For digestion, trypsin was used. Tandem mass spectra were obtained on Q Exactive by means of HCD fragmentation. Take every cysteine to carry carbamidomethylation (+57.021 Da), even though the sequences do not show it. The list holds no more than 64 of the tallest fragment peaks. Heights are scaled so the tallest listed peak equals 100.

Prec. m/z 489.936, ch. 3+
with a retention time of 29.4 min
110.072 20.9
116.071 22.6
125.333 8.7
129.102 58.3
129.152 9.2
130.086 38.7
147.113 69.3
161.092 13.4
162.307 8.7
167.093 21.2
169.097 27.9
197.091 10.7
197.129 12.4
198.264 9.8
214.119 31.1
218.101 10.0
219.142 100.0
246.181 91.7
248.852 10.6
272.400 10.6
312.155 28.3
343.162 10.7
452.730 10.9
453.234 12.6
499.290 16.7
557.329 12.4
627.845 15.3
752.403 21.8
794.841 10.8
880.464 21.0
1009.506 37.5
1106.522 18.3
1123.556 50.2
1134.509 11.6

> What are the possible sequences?
VNEQGNRIPVDVK (very strong)

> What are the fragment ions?
129.102 (y1-18), 130.086 (y1-17), 147.113 (y1), 197.091 (b2-17), 214.119 (b2), 246.181 (y2), 312.155 (int(PVD)), 343.162 (b3), 499.290 (y9(2+)), 557.329 (y5), 627.845 (y11(2+))